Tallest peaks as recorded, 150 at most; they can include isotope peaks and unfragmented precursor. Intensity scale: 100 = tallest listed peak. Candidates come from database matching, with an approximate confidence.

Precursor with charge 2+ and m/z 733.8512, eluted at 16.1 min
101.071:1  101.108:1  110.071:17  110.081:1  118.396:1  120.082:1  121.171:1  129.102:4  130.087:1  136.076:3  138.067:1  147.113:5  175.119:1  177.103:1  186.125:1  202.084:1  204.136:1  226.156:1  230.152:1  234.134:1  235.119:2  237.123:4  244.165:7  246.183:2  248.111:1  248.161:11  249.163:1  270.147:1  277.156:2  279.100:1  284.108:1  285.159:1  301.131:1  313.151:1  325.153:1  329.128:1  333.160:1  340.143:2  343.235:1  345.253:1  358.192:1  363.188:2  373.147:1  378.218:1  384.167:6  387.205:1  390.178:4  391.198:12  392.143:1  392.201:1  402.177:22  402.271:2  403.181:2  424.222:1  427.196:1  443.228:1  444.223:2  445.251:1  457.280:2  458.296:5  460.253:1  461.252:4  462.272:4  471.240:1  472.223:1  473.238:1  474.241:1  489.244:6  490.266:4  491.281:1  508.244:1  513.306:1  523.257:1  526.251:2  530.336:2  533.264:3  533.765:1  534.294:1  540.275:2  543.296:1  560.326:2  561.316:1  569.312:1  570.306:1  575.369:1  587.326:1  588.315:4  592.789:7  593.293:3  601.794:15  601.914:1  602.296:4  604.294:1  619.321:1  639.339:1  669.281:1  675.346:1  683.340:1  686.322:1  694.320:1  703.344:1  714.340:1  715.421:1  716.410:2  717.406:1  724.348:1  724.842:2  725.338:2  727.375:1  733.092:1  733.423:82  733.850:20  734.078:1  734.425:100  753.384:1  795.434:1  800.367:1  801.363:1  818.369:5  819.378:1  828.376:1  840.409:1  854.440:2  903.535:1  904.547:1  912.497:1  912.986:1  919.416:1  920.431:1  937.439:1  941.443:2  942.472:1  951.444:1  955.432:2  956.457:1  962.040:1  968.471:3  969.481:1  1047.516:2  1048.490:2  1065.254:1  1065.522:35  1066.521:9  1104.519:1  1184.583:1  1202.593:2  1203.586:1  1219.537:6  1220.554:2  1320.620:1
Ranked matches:
1. TYHPNTNLYDTK | 0.99
Molecular formula: C65H95N17O22
Calculated mass: 1465.6838 Da
Explained intensity: 43%
Backbone bonds with an ion: 9 of 11
Protein match: TonB-dependent receptor plug (Celly_2491, F0RI27)
Neutral mass: 1465.688 Da
Specificity: one end was not made by the enzyme
Residues whose order the peaks leave open: T1-Y2, N5-T6
What each peak is: y1 = 147.113 | y2 = 248.161 | y3 = 363.188 | y4 = 526.251 | y5 = 639.339 | y6 = 753.384 | y8 = 968.471 | y9 = 1065.522 | y9++ = 533.264 | y10 = 1202.593 | y10++ = 601.794 | b3 = 402.177 | b8 = 941.443 | b9 = 1104.519 | b10 = 1219.537 | y1-H2O = 129.102 | y1-NH3 = 130.087 | y2-H2O = 230.152 | y4-H2O = 508.244 | y8-NH3 = 951.444 | y9-H2O = 1047.516 | y9-NH3 = 1048.490 | y10-H2O = 1184.583 | y10-H2O++ = 592.789 | b3-H2O = 384.167 | a2 = 237.123 | p-H2O++ = 724.842 | p++ = 733.850 | internal HP = 235.119 | internal LY-CO = 249.163 | internal LY = 277.156 | internal YD = 279.100 | internal YH = 301.131 | internal PNT = 313.151 | internal NLY = 391.198 | internal PNTN = 427.196 | internal NTNL = 443.228 | internal PNTNL = 540.275 | internal PNTNLY = 703.344 | imm(K) = 101.108 | imm(H) = 110.071 | imm(Y) = 136.076 | internal NLY isotope = 392.201 | b3 isotope = 403.181 | y9++ isotope = 533.765 | y10-H2O++ isotope = 593.293 | y10++ isotope = 602.296 | p-H2O++ isotope = 725.338 | y8 isotope = 969.481 | y9 isotope = 1066.521 | y10 isotope = 1203.586

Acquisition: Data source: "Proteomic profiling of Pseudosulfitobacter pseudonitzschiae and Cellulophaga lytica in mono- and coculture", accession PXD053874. The study covers Cellulophaga lytica and Pseudosulfitobacter pseudonitzschiae. Experimental condition: material: cells from agar colonies; medium: RMAR agar (1.2% agar). The digestion used trypsin. Spectra were recorded on Orbitrap Exploris 480 using HCD fragmentation.